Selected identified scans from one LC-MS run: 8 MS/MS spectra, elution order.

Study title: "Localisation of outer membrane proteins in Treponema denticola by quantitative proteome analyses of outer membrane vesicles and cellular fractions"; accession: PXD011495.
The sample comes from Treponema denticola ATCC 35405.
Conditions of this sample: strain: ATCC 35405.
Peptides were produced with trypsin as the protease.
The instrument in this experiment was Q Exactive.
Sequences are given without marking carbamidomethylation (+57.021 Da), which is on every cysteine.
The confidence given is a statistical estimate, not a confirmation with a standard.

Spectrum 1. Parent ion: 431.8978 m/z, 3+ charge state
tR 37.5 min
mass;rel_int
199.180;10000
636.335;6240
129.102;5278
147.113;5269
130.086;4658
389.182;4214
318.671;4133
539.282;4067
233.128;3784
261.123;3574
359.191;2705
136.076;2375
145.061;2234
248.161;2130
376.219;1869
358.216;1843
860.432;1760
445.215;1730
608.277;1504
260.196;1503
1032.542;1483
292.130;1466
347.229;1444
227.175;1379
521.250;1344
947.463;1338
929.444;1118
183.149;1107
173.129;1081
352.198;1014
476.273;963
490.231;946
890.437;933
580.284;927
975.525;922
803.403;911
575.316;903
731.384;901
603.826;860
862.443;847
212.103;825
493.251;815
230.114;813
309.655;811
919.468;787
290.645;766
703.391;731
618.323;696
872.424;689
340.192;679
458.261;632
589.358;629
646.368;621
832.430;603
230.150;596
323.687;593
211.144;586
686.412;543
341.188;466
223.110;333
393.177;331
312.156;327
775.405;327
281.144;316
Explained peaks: 129.10 [y1-H2O] | 130.09 [y1-NH3] | 136.08 [Y immonium] | 145.06 [b2] | 147.11 [y1] | 223.11 [b5 2+] | 260.20 [y2] | 347.23 [y3] | 445.22 [b5] | 458.26 [y4-H2O] | 476.27 [y4] | 575.32 [y10 2+] | 580.28 [a6] | 589.36 [y5] | 603.83 [y11 2+] | 608.28 [b6] | 686.41 [y6] | 919.47 [a9] | 929.44 [b9-H2O] | 947.46 [b9]
Assignment: SGGSRYPIESLK (0.99)
Calculated mass: 1292.6725 Da | Species: Treponema denticola | Observed mass: 1292.672 Da

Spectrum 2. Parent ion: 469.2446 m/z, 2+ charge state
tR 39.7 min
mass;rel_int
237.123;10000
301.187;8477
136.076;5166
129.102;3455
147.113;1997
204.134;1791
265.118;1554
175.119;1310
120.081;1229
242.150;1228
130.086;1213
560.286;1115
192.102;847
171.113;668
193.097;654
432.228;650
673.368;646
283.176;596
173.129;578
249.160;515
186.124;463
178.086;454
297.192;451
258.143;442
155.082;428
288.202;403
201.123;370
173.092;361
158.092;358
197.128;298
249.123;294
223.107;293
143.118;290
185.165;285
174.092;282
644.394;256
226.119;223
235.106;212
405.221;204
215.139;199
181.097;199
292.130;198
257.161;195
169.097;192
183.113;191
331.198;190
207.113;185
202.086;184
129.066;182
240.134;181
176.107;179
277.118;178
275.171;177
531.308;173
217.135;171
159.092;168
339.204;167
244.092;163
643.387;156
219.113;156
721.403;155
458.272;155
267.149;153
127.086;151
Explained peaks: 127.09 [PG-CO internal] | 129.07 [GA internal] | 129.10 [y1-H2O] | 130.09 [y1-NH3] | 136.08 [Y immonium] | 143.12 [IG-CO internal] | 147.11 [y1] | 155.08 [PG internal] | 171.11 [IG internal] | 186.12 [y2-H2O] | 204.13 [y2] | 237.12 [a2] | 242.15 [IGA internal] | 265.12 [b2] | 283.18 [y3-H2O] | 301.19 [y3] | 432.23 [y4] | 560.29 [y6] | 673.37 [y7]
Assignment: TYIGAMPGK (0.99)
Calculated mass: 936.4739 Da | Species: Treponema denticola | Observed mass: 936.475 Da

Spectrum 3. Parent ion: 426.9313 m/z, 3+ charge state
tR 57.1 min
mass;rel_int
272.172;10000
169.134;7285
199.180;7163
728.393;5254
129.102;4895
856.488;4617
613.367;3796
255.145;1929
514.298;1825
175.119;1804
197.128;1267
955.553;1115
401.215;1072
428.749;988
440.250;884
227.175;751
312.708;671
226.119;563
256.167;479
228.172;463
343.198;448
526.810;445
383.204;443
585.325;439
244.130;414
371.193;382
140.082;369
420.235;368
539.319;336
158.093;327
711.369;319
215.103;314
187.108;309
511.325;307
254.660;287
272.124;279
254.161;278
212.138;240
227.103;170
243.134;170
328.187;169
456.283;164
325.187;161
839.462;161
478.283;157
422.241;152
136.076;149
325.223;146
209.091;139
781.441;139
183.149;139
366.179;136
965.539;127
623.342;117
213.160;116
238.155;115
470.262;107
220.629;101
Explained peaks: 158.09 [y1-NH3] | 169.13 [PV-CO internal] | 175.12 [y1] | 187.11 [DV-CO internal] | 197.13 [PV internal] | 199.18 [a2] | 209.09 [EP-H2O internal] | 213.16 [VL internal] | 215.10 [DV internal] | 227.10 [EP internal] | 227.18 [b2] | 228.17 [VK internal] | 243.13 [LE internal] | 244.13 [KD internal] | 254.16 [y2-H2O] | 255.15 [y2-NH3] | 272.17 [y2] | 325.22 [PVK internal] | 328.19 [DVL internal] | 343.20 [VKD internal] | 383.20 [y3-H2O] | 401.22 [y3] | 420.24 [y7-NH3 2+] | 428.75 [y7 2+] | 440.25 [PVKD internal] | 456.28 [KDVL internal] | 478.28 [y8 2+] | 514.30 [y4] | 526.81 [y9 2+] | 539.32 [PVKDV internal] | 613.37 [y5] | 711.37 [y6-NH3] | 728.39 [y6] | 839.46 [y7-NH3] | 856.49 [y7] | 955.55 [y8]
Assignment: IIPVKDVLEPR (0.99)
Calculated mass: 1277.7707 Da | Species: Treponema denticola | Observed mass: 1277.772 Da

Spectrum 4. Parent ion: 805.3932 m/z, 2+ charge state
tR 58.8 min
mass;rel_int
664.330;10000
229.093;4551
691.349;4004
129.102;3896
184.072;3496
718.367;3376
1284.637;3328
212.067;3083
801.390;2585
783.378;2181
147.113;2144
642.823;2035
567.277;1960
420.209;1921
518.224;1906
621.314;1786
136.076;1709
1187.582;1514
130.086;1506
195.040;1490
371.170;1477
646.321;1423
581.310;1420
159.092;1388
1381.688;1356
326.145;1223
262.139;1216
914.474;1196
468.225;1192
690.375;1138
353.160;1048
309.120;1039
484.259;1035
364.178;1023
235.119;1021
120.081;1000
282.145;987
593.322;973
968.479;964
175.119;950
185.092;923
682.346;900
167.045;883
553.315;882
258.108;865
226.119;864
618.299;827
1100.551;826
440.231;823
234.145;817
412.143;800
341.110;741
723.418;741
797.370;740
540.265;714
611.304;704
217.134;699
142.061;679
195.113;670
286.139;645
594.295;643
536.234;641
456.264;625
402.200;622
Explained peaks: 120.08 [F immonium] | 129.10 [y1-H2O] | 130.09 [y1-NH3] | 147.11 [y1] | 159.09 [W immonium] | 185.09 [PS internal] | 195.11 [PP internal] | 212.07 [b2-NH3] | 229.09 [b2] | 235.12 [HP internal] | 262.14 [y2] | 282.15 [PPS internal] | 309.12 [b3-NH3] | 326.15 [b3] | 353.16 [PSW-H2O internal] | 371.17 [PSW internal] | 402.20 [y4-H2O] | 420.21 [y4] | 468.23 [PPSW internal] | 518.22 [PFGTD internal] | 567.28 [y5] | 581.31 [PPSWI internal] | 594.30 [y10 2+] | 621.31 [PSWIH internal] | 642.82 [y11 2+] | 646.32 [y6-H2O] | 664.33 [y6] | 682.35 [y12-H2O 2+] | 691.35 [y12 2+] | 718.37 [PPSWIH internal] | 783.38 [y7-H2O] | 801.39 [y7] | 914.47 [y8] | 1100.55 [y9] | 1187.58 [y10] | 1284.64 [y11] | 1381.69 [y12]
Assignment: NNPPSWIHPFGTDK (0.99)
Calculated mass: 1608.7685 Da | Species: Treponema denticola | Observed mass: 1608.772 Da

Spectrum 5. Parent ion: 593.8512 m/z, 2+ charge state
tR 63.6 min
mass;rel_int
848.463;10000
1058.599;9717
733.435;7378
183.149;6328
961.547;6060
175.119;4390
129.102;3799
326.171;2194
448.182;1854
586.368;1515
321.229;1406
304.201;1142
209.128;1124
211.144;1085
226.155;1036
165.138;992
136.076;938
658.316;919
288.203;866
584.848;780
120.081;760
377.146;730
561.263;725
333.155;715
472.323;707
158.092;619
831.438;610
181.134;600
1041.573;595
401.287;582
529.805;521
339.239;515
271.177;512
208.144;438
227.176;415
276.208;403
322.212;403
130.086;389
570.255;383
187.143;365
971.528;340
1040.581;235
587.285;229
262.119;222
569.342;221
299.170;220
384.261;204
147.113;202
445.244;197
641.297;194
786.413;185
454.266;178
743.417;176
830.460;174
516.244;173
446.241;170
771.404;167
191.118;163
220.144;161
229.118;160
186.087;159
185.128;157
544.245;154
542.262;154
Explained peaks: 120.08 [F immonium] | 158.09 [y1-NH3] | 175.12 [y1] | 183.15 [PI-CO internal] | 185.13 [AI internal] | 186.09 [NA internal] | 208.14 [b2-H2O] | 209.13 [b2-NH3] | 211.14 [PI internal] | 226.16 [b2] | 227.18 [IL internal] | 229.12 [ID internal] | 262.12 [FN internal] | 271.18 [y2-NH3] | 288.20 [y2] | 299.17 [NAI internal] | 321.23 [b3-H2O] | 322.21 [b3-NH3] | 326.17 [PID internal] | 333.16 [FNA internal] | 339.24 [b3] | 377.15 [DFN internal] | 384.26 [y3-NH3] | 401.29 [y3] | 446.24 [FNAI internal] | 448.18 [DFNA internal] | 454.27 [b4] | 472.32 [y4] | 529.81 [y9 2+] | 569.34 [y5-NH3] | 584.85 [p-H2O 2+] | 586.37 [y5] | 587.29 [PIDFN internal] | 658.32 [PIDFNA internal] | 733.44 [y6] | 786.41 [b7] | 830.46 [y7-H2O] | 831.44 [y7-NH3] | 848.46 [y7] | 961.55 [y8] | 1040.58 [y9-H2O] | 1041.57 [y9-NH3] | 1058.60 [y9]
Assignment: KPIDFNAILR (0.99)
Calculated mass: 1185.6870 Da | Species: Treponema denticola | Observed mass: 1185.688 Da

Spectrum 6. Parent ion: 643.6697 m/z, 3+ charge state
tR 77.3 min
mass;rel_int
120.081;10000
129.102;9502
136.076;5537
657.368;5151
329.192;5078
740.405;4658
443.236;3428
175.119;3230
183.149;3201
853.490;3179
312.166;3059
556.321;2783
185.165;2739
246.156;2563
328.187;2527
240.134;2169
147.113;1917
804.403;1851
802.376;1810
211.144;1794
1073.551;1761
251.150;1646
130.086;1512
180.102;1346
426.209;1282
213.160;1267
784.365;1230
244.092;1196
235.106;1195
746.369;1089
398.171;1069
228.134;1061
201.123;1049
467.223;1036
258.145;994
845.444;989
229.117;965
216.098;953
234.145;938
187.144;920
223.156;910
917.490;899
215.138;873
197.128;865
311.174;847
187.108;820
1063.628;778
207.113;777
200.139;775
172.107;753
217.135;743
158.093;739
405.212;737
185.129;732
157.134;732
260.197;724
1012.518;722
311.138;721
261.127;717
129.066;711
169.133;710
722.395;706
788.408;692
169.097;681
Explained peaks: 120.08 [F immonium] | 136.08 [Y immonium] | 158.09 [y1-NH3] | 175.12 [y1] | 183.15 [PI-CO internal] | 187.14 [TL-CO internal] | 197.13 [TL-H2O internal] | 200.14 [KA internal] | 207.11 [AY-CO internal] | 211.14 [PI internal] | 215.14 [TL internal] | 228.13 [LN internal] | 235.11 [AY internal] | 240.13 [b2-H2O] | 258.15 [b2] | 261.13 [IM(ox) internal] | 311.14 [YF internal] | 311.17 [b3-H2O] | 312.17 [y3-NH3] | 329.19 [y3] | 398.17 [AYY internal] | 426.21 [y4-NH3] | 443.24 [y4] | 556.32 [y5] | 657.37 [y6] | 740.41 [y7-CH4SO] | 784.37 [b6-H2O] | 802.38 [b6] | 804.40 [y7] | 853.49 [y8-CH4SO] | 917.49 [y8] | 1012.52 [b8] | 1063.63 [y10-CH4SO]
Assignment: EKAYYFPIIM(ox)TLNPGR (0.99)
Calculated mass: 1927.9866 Da | Species: Treponema denticola | Observed mass: 1927.987 Da

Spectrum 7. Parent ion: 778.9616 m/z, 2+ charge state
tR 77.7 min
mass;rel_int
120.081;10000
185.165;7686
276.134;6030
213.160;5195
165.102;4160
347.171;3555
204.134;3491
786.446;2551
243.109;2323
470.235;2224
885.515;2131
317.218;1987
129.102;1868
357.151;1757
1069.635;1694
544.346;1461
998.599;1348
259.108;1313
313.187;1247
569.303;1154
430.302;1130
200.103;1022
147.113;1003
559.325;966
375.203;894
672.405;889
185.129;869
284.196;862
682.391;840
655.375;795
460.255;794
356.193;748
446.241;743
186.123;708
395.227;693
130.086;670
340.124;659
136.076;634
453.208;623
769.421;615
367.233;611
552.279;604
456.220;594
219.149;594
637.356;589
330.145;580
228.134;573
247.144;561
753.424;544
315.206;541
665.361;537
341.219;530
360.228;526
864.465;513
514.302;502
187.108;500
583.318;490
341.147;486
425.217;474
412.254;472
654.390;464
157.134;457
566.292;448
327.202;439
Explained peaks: 120.08 [F immonium] | 129.10 [y1-H2O] | 130.09 [y1-NH3] | 147.11 [y1] | 157.13 [AL-CO internal] | 185.13 [AL internal] | 185.17 [a2] | 186.12 [y2-H2O] | 187.11 [y2-NH3] | 200.10 [QA internal] | 204.13 [y2] | 213.16 [b2] | 219.15 [VF-CO internal] | 228.13 [NL internal] | 243.11 [NQ internal] | 247.14 [VF internal] | 276.13 [FQ internal] | 284.20 [ALV internal] | 313.19 [QAL internal] | 317.22 [y3] | 327.20 [LVN internal] | 341.22 [NLL internal] | 347.17 [FQA internal] | 356.19 [QNL internal] | 357.15 [NQN internal] | 360.23 [b3] | 375.20 [VFQ internal] | 412.25 [QALV internal] | 430.30 [y4] | 446.24 [VFQA internal] | 456.22 [VNQN internal] | 460.26 [FQAL internal] | 470.24 [NQNL internal] | 544.35 [y5] | 559.33 [b5] | 655.38 [b6-NH3] | 672.41 [b6] | 769.42 [y7-NH3] | 786.45 [y7] | 885.52 [b8] | 998.60 [y9] | 1069.64 [y10]
Assignment: LVFQALVNQNLLGK (0.99)
Calculated mass: 1555.9086 Da | Species: Treponema denticola | Observed mass: 1555.909 Da

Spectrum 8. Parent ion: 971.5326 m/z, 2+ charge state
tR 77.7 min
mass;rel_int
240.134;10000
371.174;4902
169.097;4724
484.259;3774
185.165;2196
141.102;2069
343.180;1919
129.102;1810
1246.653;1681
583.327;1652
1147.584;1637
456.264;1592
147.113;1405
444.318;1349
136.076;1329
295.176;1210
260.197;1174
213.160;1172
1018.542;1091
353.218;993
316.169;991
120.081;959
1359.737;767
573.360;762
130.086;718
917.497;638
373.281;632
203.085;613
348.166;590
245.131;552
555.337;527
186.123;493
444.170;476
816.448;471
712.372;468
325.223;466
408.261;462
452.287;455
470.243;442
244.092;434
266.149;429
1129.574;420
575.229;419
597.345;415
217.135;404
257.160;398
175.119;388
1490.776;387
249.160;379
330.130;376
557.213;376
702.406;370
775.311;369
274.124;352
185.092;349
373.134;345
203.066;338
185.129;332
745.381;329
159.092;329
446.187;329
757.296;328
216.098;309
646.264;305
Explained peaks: 129.10 [y1-H2O] | 130.09 [y1-NH3] | 147.11 [y1] | 185.17 [a2] | 213.16 [b2] | 240.13 [PAA internal] | 260.20 [y2] | 274.12 [AAM internal] | 316.17 [AML internal] | 330.13 [EEA internal] | 371.17 [PAAM internal] | 373.13 [NEE internal] | 373.28 [y3] | 444.17 [NEEA internal] | 444.32 [y4] | 446.19 [ETTN internal] | 452.29 [b5] | 484.26 [PAAML internal] | 573.36 [y5] | 583.33 [b6] | 702.41 [y6] | 816.45 [y7] | 917.50 [y8] | 1018.54 [y9] | 1129.57 [y10-H2O] | 1147.58 [y10] | 1246.65 [y11] | 1359.74 [y12] | 1490.78 [y13]
Assignment: IVPAAMLVETTNEEALLK (0.99)
Calculated mass: 1941.0493 Da | Species: Treponema denticola | Observed mass: 1941.051 Da